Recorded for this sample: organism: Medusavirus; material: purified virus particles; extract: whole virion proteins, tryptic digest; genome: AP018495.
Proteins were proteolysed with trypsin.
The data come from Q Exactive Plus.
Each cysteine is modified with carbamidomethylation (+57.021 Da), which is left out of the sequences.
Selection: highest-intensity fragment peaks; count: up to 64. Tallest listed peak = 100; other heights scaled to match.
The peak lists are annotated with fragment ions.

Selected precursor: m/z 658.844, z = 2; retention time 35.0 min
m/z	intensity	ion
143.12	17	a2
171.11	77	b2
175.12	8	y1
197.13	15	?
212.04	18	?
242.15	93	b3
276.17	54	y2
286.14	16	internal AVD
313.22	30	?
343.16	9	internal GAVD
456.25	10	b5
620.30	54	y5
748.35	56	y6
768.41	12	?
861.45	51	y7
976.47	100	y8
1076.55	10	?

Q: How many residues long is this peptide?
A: Number of residues: 12.

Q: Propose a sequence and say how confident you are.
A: LGAVDLQTQDTR - 99%

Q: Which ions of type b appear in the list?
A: b2, b3 and b5.

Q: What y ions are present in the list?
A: y1, y2, y5, y6, y7 and y8.

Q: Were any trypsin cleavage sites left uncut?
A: Missed sites: 0.